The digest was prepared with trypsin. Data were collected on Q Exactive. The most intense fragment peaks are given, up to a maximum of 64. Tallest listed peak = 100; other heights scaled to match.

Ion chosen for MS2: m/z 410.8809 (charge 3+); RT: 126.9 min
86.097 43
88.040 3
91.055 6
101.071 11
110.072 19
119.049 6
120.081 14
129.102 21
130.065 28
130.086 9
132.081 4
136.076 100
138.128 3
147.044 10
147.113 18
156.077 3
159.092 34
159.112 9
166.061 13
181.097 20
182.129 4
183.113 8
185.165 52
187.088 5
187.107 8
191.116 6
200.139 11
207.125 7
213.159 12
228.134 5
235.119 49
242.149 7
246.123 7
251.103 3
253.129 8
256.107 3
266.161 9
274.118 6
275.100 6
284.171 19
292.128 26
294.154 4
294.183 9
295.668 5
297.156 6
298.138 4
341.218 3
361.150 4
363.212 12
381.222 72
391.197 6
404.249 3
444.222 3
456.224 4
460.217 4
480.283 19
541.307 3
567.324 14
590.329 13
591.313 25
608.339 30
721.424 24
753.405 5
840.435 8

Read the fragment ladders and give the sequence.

In neutral form, the 3+ precursor at m/z 410.8809 has a mass of 1229.621 Da.

From the C-terminus, the y series, with water plus one proton (19.018) as its origin:
y1 147.113: +128.095 = K
y2 284.171: +137.058 = H
y3 381.222: +97.051 = P
y5 567.324: +186.102 = a gap that fits S + V (order open)
y6 753.405: +186.081 = W
y7 840.435: +87.030 = S
Intact peptide (MH+) less the final y ion: 390.19 = a stretch that the mass alone does not identify

b fragments, read from the N-terminus, starting with one proton (1.007):
b2 292.128: +291.121 = a gap that fits Q + Y (order open)
b3 391.197: +99.069 = V

Reading, N- to C-terminus: <291.121>VSW<186.102>PHK (unresolved stretches are given as masses).

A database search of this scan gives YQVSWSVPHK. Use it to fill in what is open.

The gap of 291.121 is YQ, calculated 291.122.
The gap of 186.102 is SV, calculated 186.100.
Peptide mass: 1229.619 Da (calculated).

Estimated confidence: 99%
Ion assignments: imm Q (101.071); imm H (110.072); y1-H2O (129.102); y1-NH3 (130.086); imm Y (136.076); y1 (147.113); imm W (159.092); y3^2 (191.116); y2-H2O (266.161); b2-H2O (274.118); b2-NH3 (275.100); y2 (284.171); b2 (292.128); int(SWS) (361.150); y3-H2O (363.212); y3 (381.222); b3 (391.197); b4-H2O (460.217); y5 (567.324); y6 (753.405); y7 (840.435)
Probable co-eluting peptide: VLQVSFK (2+), giving b2 (213.159); y2 (294.183); b3 (341.218); y4 (480.283); y5 (608.339); y6 (721.424)